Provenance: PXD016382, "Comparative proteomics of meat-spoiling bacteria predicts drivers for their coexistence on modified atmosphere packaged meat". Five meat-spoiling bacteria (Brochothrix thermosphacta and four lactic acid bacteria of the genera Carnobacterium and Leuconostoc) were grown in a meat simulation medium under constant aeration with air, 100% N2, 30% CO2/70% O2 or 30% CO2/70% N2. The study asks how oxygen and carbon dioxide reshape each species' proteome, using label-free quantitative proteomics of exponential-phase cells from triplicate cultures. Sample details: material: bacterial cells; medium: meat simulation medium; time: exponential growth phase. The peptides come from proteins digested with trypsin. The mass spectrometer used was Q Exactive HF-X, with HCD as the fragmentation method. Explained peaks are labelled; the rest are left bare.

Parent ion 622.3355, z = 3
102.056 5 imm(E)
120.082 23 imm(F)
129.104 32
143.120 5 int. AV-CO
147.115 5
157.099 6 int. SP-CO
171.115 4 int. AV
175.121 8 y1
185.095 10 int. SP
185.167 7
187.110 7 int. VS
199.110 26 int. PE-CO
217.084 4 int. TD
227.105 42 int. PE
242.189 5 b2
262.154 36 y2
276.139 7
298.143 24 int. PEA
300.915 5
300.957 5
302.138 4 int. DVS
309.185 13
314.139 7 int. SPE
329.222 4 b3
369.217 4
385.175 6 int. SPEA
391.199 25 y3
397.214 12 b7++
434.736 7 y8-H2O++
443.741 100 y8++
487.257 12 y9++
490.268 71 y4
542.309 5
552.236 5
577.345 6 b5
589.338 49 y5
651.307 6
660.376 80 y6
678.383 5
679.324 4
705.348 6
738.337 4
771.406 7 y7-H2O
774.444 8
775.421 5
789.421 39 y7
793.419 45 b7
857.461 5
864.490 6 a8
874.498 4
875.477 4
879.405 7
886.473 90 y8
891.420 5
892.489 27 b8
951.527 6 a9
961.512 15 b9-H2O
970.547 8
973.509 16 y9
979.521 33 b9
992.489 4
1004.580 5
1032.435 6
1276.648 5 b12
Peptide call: KISTFTDVSPEAVVESR [0.99]
Mods: none; Molecular formula: C81H133N21O29; Calculated monoisotopic mass: 1863.9578 Da; Matched intensity: 84%; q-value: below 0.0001; Measured neutral mass: 1863.985 Da